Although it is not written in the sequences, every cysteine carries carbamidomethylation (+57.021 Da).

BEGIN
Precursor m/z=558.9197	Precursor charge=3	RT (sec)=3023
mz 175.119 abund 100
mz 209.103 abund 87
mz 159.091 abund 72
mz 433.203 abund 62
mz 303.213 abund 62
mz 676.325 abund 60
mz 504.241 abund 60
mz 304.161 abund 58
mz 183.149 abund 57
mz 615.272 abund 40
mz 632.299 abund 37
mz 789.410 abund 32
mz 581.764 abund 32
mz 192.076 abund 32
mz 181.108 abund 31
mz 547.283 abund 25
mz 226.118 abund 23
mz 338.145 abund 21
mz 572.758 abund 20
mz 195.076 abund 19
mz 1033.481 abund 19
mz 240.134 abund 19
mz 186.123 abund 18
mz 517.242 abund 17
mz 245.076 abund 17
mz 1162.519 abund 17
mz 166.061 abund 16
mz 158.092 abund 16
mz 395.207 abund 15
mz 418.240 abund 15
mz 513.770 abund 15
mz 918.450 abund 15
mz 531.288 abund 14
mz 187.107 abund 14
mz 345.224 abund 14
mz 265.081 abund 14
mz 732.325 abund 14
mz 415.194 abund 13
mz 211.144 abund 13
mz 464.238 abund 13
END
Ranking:
* NPSDVEDELEEDKR (confidence 0.99)
Calculated mass: 1673.7380 Da
Matched intensity: 39%
Bonds covered: 10 of 13
Neutral mass: 1673.737 Da
Residues whose order the peaks leave open: N1-P2, S3-V5
Annotation:
| m/z | ion |
|---|---|
| 158.092 | y(1)-NH3 |
| 175.119 | y(1) |
| 195.076 | b(2)-NH3 |
| 303.213 | y(2) |
| 395.207 | y(6)^2 |
| 418.240 | y(3) |
| 517.242 | y(8)^2 |
| 547.283 | y(4) |
| 572.758 | y(9)-H2O^2 |
| 581.764 | y(9)^2 |
| 676.325 | y(5) |
| 732.325 | y(12)^2 |
| 789.410 | y(6) |
| 918.450 | y(7) |
| 1033.481 | y(8) |
| 1162.519 | y(9) |
Probable second peptide in the scan: AHEKEFGKVDDDNKPIWM[Oxidation]QAEER (5+), giving b(2) 209.103, y(2) 304.161, b(3) 338.145, y(3) 433.203, y(4) 504.241, y(5) 632.299

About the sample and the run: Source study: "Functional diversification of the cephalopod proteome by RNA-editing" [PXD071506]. The study covers Homo sapiens and Doryteuthis pealeii. The study examines how extensive ADAR-mediated RNA editing (protein recoding) in the squid Doryteuthis pealeii reshapes the proteome, covering protein abundance, stability, subcellular localization, post-translational modifications and enzyme activity. It uses multi-protease abundance proteomics, phosphoproteomics and solvent-shift assays, with follow-up functional work on edited variants of the E3 ligase MARCHF5. Digestion protease: trypsin. Spectra from Orbitrap Exploris 480, fragmentation method HCD.